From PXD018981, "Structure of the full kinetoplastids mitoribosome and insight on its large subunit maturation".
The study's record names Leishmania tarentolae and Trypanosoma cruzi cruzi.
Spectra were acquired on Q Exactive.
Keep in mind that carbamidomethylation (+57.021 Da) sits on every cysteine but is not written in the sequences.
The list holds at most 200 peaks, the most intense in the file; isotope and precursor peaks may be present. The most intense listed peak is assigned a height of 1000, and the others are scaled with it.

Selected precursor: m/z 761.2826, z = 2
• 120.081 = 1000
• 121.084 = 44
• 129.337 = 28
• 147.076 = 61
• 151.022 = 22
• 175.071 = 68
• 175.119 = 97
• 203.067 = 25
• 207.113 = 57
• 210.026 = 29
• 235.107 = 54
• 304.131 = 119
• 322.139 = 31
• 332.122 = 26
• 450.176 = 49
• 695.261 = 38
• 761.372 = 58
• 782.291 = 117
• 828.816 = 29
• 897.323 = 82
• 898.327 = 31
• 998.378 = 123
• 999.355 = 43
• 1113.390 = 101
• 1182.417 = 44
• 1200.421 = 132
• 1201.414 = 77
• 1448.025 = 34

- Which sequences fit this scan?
  SSFSDTDSNMCDR
Conf.: very high, 99%

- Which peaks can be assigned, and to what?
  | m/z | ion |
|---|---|
| 175.119 | y1 |
| 450.176 | y3 |
| 695.261 | y5 |
| 782.291 | y6 |
| 897.323 | y7 |
| 998.378 | y8 |
| 1113.390 | y9 |
| 1200.421 | y10 |
| 175.071 | b2 |
| 322.139 | b3 |
| 1182.417 | y10-H2O |
| 304.131 | b3-H2O |
| 147.076 | a2 |
| 203.067 | SD internal |
| 207.113 | SF-CO internal |
| 235.107 | SF internal |
| 120.081 | Imm-F |
| 121.084 | Imm-F 13C |
| 898.327 | y7 13C |
| 1201.414 | y10 13C |

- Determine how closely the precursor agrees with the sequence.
  The mass error is -0.1 ppm, as the calculated m/z is 761.2827.

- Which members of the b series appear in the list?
  b2 and b3.